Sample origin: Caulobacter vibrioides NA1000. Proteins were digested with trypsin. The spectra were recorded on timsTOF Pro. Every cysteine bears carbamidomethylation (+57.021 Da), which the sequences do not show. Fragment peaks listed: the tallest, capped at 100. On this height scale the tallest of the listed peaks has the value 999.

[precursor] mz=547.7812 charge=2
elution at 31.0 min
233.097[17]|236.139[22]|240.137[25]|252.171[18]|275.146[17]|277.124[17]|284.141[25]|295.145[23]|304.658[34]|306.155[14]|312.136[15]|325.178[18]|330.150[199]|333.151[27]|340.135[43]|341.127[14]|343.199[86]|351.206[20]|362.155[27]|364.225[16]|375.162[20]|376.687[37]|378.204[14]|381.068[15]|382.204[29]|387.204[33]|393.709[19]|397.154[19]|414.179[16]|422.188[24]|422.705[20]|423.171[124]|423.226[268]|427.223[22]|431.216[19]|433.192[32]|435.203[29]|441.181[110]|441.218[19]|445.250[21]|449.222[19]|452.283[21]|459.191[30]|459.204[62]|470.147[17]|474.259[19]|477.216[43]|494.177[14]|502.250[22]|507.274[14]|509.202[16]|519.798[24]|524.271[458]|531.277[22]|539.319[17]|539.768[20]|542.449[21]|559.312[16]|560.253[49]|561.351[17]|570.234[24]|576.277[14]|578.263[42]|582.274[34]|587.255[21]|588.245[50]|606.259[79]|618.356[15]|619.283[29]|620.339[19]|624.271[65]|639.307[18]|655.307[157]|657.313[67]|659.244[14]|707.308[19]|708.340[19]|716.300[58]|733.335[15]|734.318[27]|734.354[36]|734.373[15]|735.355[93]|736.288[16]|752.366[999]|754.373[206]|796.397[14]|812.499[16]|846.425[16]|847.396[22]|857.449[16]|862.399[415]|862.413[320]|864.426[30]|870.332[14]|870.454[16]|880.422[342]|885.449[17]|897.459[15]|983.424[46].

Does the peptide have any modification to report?
No.

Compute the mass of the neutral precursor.
Neutral mass = 2 × (m/z − 1.00728) = 1093.548 Da.

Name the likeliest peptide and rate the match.
TLQPMTFEK
How sure: almost certain, 99%

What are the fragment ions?
233.097 is MT internal, 312.136 is PMT-H2O internal, 330.150 is PMT internal, 343.199 is b(3), 376.687 is y(6)++, 423.226 is y(3), 477.216 is PMTF internal, 524.271 is y(4), 606.259 is PMTFE internal, 655.307 is y(5), 734.354 is y(6)-H2O, 752.366 is y(6), 862.413 is y(7)-H2O, 880.422 is y(7)